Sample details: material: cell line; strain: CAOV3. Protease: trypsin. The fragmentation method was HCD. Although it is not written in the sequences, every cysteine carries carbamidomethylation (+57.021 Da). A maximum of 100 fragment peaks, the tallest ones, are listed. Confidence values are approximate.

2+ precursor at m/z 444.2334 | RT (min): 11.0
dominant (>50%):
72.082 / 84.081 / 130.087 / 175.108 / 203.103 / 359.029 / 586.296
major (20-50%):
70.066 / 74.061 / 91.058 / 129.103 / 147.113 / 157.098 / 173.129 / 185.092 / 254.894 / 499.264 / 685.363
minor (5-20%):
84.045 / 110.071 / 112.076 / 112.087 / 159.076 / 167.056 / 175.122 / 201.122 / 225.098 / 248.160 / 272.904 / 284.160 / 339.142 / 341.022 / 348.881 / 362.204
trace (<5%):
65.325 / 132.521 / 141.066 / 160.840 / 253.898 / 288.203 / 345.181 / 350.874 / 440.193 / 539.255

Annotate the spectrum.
{"immonium V": 72.082, "a1": 74.061, "immonium K-NH3": 84.081, "immonium H": 110.071, "y1-H2O": 129.103, "y1-NH3": 130.087, "y1": 147.113, "internal TV-CO": 173.129, "a2": 175.108, "b2-H2O": 185.092, "internal TV": 201.122, "b2": 203.103, "internal SH": 225.098, "y2": 248.160, "b3-H2O": 284.160, "internal SHN": 339.142, "y3-NH3": 345.181, "y3": 362.204, "internal SHNT": 440.193, "y4": 499.264, "y5": 586.296, "y6": 685.363}

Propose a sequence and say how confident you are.
1. TTVSHNTK (prob. 99%)

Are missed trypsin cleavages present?
No missed cleavages.

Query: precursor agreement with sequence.
Taking 444.2327 as the calculated m/z, the error equals +1.6 ppm.

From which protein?
NADH-cytochrome b5 reductase 1 (CYB5R1, Q9UHQ9), residues 55 to 62.